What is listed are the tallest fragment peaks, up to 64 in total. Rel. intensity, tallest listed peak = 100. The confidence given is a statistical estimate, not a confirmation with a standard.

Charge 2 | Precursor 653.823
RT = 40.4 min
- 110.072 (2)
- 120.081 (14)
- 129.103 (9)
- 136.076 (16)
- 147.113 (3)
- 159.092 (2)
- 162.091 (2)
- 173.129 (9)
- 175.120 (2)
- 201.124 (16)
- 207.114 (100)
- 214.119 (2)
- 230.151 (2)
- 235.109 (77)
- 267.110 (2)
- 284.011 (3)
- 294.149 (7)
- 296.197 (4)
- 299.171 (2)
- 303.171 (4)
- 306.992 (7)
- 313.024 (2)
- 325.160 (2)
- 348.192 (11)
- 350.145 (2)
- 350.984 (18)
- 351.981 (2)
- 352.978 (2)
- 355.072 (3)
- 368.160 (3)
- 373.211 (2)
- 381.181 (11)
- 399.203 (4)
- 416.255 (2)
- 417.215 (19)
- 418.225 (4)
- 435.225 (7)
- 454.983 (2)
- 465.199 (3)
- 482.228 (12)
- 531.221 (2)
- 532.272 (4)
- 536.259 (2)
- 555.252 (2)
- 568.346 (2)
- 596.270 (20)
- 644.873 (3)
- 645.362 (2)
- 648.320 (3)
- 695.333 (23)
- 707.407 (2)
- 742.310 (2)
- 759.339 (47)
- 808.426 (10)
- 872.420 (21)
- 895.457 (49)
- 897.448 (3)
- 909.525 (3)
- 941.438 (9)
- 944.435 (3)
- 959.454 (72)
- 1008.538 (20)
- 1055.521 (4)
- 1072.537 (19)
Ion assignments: 147.113 y1 +K; 294.149 y2 +M(ox); 381.181 y3 +S; 482.228 y4 +T; 596.270 y5 +N; 759.339 y6 +Y; 872.420 y7 +L; 959.454 y8 +S; 1072.537 y9 +I; 235.109 b2 +SF; 348.192 b3 +I; 435.225 b4 +S; 129.103 y1-H2O; 230.151 y2-CH4SO; 465.199 y4-NH3; 532.272 y5-CH4SO; 695.333 y6-CH4SO; 742.310 y6-NH3; 808.426 y7-CH4SO; 895.457 y8-CH4SO; 941.438 y8-H2O; 1008.538 y9-CH4SO; 417.215 b4-H2O; 207.114 a2; 173.129 internal IS-CO; 201.124 internal IS; 120.081 Imm-F; 136.076 Imm-Y
Possible identities:
- SFISLYNTSM(ox)K: very strong, 99%
Mods: oxidation on M10 | Molecular formula: C58H91N13O19S | Calculated monoisotopic mass: 1305.6275 Da | Species: Homo sapiens | Observed mass: 1305.631 Da | Residues the ladder does not order: S1-F2

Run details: Source organism: Homo sapiens. The fragmentation method was HCD.